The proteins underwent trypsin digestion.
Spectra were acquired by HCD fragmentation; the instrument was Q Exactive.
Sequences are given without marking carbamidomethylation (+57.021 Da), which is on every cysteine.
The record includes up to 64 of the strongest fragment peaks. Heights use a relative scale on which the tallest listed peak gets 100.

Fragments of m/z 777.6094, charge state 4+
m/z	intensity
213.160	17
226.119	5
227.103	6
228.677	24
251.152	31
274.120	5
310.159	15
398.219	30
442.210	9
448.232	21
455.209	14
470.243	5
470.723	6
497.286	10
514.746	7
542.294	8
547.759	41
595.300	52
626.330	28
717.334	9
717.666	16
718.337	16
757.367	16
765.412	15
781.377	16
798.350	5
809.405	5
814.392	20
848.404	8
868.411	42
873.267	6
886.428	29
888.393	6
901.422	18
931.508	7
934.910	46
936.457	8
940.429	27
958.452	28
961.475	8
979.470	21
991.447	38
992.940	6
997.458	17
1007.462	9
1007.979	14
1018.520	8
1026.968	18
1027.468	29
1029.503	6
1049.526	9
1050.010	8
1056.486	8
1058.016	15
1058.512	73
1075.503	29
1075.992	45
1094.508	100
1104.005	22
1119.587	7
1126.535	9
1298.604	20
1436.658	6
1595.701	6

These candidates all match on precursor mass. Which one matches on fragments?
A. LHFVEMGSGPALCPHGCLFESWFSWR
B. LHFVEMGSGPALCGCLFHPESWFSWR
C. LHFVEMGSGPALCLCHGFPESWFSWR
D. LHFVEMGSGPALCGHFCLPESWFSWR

The answer is C, LHFVEMGSGPALCLCHGFPESWFSWR. Ion matches (b and y): 20 for A, 23 for B, 27 for C and 23 for D.

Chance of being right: 0.99
Annotated peaks:
  1094.51 y8
  595.30 y4
  934.91 y14++
  868.41 y6
  547.76 y8++
  991.45 y15++
  251.15 b2
  398.22 b3
  1075.50 y17++
  1027.47 y16++ iso1
  626.33 b5
  958.45 b9
  940.43 b9-H2O
  1104.01 y18++
  448.23 y3
  814.39 b7
  1298.60 y10
  1026.97 y16++
  901.42 b8
  997.46 y7
  718.34 y11++
  781.38 y5
  757.37 b6
  717.67 y17+++ iso1
  497.29 b4
  717.33 y17+++
  1007.46 b18++
  442.21 b8-H2O++
  1126.54 b11
  1595.70 y12
  227.10 internal-PE
  470.72 b9-H2O++
  798.35 y12++
  274.12 internal-SW
  226.12 internal-GPA